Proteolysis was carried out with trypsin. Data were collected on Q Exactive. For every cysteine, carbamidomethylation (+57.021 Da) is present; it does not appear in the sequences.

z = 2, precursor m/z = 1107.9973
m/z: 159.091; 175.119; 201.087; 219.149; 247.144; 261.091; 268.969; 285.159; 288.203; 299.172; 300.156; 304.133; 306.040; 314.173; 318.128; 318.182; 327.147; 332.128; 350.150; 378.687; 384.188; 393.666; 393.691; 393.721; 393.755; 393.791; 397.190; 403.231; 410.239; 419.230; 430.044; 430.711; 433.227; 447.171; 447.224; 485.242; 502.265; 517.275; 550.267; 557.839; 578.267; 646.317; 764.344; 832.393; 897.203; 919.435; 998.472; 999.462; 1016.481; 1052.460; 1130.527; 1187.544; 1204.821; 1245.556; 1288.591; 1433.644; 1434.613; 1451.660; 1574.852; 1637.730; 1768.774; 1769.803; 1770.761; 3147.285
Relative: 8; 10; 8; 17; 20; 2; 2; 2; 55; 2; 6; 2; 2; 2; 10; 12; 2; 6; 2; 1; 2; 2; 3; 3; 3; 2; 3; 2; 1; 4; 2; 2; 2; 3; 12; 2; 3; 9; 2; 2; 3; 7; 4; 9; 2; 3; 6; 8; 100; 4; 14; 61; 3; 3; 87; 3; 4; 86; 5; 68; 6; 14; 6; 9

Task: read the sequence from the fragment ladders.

A precursor at m/z 1107.9973 with charge 2+ means a neutral mass of 2213.980 Da.

y ions: C-terminus first, starting mass water plus a proton (19.018):
y1 175.119: +156.101 = R
y2 288.203: +113.084 = L/I
y3 403.231: +115.028 = D
y4 517.275: +114.044 = N
y5 646.317: +129.042 = E
y6 832.393: +186.076 = W
y7 919.435: +87.042 = S
y8 1016.481: +97.046 = P
y9 1130.527: +114.046 = N
y10 1187.544: +57.017 = G
y11 1288.591: +101.047 = T
y12 1451.660: +163.069 = Y
y13 1637.730: +186.070 = W
y14 1768.774: +131.044 = M
From the last y ion up to MH+: 446.21 = unidentified residues

b ladder, read from the N-terminal end, beginning with a proton (1.007):
b2 247.144: +246.137 = possibly F + V
b3 318.182: +71.038 = A
b4 447.224: +129.042 = E
b5 578.267: +131.043 = M
b6 764.344: +186.077 = W

So far the sequence reads (246.137 Da)AEMWYTGNPSWENDLR, with masses in place of the unread parts. Mass does not tell L from I, so L stands for either.

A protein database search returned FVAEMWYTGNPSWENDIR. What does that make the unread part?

246.137 Da is FV, whose residues add up to 246.137.
Its calculated mass is 2213.984 Da, and the precursor gives 2213.980.

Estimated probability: 99%
Assigned peaks:
- y_1, 175.119
- y_2, 288.203
- y_3, 403.231
- y_4, 517.275
- y_5, 646.317
- y_6, 832.393
- y_7, 919.435
- y_8, 1016.481
- y_9, 1130.527
- y_10, 1187.544
- y_11, 1288.591
- y_12, 1451.660
- y_13, 1637.730
- y_14, 1768.774
- b_2, 247.144
- b_3, 318.182
- b_4, 447.224
- b_5, 578.267
- b_6, 764.344
- y_8-H2O, 998.472
- y_8-NH3, 999.462
- y_12-H2O, 1433.644
- a_2, 219.149
- a_4, 419.230
- a_5, 550.267
- internal-AE, 201.087
- internal-EM, 261.091
- internal-VAE, 300.156
- internal-MW, 318.128
- internal-AEM, 332.128
- internal-WY, 350.150
- internal-EMW, 447.171
- imm(W), 159.091